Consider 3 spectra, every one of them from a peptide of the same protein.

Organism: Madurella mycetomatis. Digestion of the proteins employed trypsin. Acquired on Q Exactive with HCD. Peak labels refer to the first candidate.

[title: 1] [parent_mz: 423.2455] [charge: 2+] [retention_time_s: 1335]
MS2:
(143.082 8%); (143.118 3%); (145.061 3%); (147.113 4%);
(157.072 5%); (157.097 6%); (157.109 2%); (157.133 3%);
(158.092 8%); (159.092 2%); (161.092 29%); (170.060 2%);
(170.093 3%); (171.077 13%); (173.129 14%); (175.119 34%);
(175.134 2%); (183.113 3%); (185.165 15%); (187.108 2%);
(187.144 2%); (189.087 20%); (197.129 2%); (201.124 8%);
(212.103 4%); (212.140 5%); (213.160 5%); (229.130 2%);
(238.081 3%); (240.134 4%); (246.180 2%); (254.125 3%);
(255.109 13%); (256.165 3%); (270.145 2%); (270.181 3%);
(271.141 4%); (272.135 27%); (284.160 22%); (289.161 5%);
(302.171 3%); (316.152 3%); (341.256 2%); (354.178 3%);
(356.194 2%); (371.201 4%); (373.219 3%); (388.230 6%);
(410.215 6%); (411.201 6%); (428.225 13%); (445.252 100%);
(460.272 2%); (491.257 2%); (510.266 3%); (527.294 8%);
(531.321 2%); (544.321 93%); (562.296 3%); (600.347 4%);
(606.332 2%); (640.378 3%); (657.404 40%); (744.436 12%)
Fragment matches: 175.119 -> y1 +R | 289.161 -> y2 +N | 388.230 -> y3 +V | 445.252 -> y4 +G | 544.321 -> y5 +V | 657.404 -> y6 +L | 744.436 -> y7 +S | 189.087 -> b2 +TS | 302.171 -> b3 +L | 157.109 -> y1-18 | 158.092 -> y1-17 | 272.135 -> y2-17 | 371.201 -> y3-17 | 428.225 -> y4-17 | 527.294 -> y5-17 | 640.378 -> y6-17 | 171.077 -> b2-18 | 284.160 -> b3-18 | 161.092 -> a2 | 157.097 -> internal VG | 173.129 -> internal SL-28 | 183.113 -> internal SL-18 | 185.165 -> internal LV-28 | 201.124 -> internal SL | 213.160 -> internal LV | 256.165 -> internal VGV | 270.181 -> internal LVG | 271.141 -> internal GVN
First choice: TSLVGVNR
Probability: 0.99
Close rivals: none

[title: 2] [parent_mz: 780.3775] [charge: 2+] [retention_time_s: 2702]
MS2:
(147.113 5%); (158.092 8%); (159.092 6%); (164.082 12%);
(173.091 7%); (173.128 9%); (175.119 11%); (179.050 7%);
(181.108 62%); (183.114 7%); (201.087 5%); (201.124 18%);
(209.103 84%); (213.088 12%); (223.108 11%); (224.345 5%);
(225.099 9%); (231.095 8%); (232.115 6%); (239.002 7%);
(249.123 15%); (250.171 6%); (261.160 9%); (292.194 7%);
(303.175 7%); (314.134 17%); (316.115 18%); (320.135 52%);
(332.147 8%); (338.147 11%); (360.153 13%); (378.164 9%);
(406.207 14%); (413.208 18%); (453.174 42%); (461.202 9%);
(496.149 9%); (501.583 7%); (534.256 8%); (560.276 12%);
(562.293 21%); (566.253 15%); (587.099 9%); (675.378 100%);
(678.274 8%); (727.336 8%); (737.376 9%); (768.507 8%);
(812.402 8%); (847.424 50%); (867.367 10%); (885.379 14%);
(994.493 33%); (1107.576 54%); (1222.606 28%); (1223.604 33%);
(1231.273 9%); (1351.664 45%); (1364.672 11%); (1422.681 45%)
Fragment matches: 175.119 -> y1 +R | 406.207 -> y4 +SSG | 562.293 -> y6 +GV | 675.378 -> y7 +I | 847.424 -> y9 +GD | 994.493 -> y10 +F | 1107.576 -> y11 +L | 1222.606 -> y12 +D | 1351.664 -> y13 +E | 1422.681 -> y14 +A | 209.103 -> b2 +HA | 338.147 -> b3 +E | 453.174 -> b4 +D | 566.253 -> b5 +L | 885.379 -> b8 +FGD | 158.092 -> y1-17 | 320.135 -> b3-18 | 867.367 -> b8-18 | 181.108 -> a2 | 173.091 -> internal AE-28 | 201.087 -> internal AE | 261.160 -> internal LF | 316.115 -> internal AED | 1223.604 -> y12 M+1
First choice: HAEDLFGDIGVSSGR
Probability: 0.99
Close rivals: none

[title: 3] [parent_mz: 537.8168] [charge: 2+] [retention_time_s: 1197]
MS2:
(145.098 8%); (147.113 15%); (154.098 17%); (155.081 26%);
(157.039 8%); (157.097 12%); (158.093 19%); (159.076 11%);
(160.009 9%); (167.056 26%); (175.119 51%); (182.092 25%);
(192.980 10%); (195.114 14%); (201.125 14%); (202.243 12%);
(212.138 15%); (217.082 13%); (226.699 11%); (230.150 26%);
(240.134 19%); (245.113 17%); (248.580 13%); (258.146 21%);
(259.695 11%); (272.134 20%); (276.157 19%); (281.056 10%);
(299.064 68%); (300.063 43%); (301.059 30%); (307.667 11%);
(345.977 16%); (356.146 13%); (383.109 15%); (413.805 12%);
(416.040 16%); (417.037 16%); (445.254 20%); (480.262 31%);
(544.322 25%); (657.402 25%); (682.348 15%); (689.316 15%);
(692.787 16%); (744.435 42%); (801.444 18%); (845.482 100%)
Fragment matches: 175.119 -> y1 +R | 445.254 -> y4 +GVN | 544.322 -> y5 +V | 657.402 -> y6 +L | 744.435 -> y7 +S | 845.482 -> y8 +T | 230.150 -> b2 +TK | 158.093 -> y1-17 | 272.134 -> y2-17 | 212.138 -> b2-18
First choice: TKTSLVGVNR
Probability: 0.99
Close rivals: none

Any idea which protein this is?
Eukaryotic translation initiation factor 3 subunit J (HCR1, A0A175WCU8).

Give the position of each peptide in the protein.
HAEDLFGDIGVSSGR (127-141), TKTSLVGVNR (250-259), TSLVGVNR (252-259).

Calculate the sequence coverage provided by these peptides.
The peptides cover 25 of the 275 residues, i.e. 9%.